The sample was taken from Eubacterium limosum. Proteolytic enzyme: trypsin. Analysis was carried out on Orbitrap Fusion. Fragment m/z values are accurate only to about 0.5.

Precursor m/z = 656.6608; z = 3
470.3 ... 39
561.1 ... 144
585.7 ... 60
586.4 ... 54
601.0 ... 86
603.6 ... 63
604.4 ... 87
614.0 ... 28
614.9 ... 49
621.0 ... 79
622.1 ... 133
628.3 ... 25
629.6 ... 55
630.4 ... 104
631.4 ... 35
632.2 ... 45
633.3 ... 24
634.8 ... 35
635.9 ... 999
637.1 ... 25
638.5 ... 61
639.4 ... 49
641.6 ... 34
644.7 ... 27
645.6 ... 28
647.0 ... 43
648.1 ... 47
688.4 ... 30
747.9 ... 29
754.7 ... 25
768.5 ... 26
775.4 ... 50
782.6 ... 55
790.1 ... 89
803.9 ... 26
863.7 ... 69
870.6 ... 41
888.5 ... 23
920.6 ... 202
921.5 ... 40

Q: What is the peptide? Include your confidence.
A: KNFPTYSLEISSMASHR
Probability correct: 99%
Close rivals: none in contention

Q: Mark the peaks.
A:
| m/z | ion |
|---|---|
| 920.6 | y16^2+ |
| 790.1 | y14^2+ |
| 775.4 | y7 |
| 688.4 | y6 |

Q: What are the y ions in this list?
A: y6, y7, y14 and y16.

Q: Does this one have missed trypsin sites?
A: The number of missed sites is 1: after K1.

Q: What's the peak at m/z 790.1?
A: The peak at m/z 790.1 belongs to y14^2+, i.e. the last 14 residues (PTYSLEISSMASHR), charge 2+.

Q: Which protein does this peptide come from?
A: HTH lysR-type domain-containing protein (B2M23_03310, A0AAC9QS31), residues 114 to 130 (shared; other genes: 2).